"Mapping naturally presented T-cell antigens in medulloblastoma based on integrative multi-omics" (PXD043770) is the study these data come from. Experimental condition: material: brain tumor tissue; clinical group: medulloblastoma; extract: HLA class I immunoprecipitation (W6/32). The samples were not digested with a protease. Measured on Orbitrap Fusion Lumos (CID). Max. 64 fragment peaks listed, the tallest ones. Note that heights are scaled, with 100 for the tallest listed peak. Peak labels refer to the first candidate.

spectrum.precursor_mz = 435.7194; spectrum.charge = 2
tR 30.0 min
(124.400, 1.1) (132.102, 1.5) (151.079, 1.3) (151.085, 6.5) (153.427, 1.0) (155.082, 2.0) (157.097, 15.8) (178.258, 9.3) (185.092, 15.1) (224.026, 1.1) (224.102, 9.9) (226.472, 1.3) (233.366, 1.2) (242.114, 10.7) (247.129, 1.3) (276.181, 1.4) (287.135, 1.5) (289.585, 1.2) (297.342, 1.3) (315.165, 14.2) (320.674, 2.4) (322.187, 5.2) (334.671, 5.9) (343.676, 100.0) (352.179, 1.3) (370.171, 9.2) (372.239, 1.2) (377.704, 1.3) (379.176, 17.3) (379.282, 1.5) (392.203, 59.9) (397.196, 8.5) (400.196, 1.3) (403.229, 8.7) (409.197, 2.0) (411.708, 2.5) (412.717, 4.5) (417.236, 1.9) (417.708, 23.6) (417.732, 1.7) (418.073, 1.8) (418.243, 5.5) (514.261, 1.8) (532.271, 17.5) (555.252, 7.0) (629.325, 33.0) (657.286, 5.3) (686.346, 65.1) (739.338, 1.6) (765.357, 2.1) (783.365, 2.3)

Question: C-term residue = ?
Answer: Leucine or isoleucine (L/I).

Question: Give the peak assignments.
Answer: y1 (132.102); PG internal (155.082); a2 (157.097); b2 (185.092); b3-H2O (224.102); b3 (242.114); y2 (247.129); y5++ (315.165); y6-H2O++ (334.671); y6++ (343.676); b7++ (370.171); y7++ (392.203); y3 (403.229); y4-H2O (514.261); y4 (532.271); y5 (629.325); y6 (686.346); b7 (739.338)

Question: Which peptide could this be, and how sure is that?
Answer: SPGPERDL (0.99)

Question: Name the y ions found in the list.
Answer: y1, y2, y3, y4, y5, y6 and y7.

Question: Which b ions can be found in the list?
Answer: b2, b3 and b7.

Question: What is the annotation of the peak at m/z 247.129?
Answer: mz=247.129; ion=y2; description=the last 2 residues (DL), charge 1+

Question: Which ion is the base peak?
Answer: m/z: 343.676 | Ion: y6++ | Description: the last 6 residues (GPERDL), charge 2+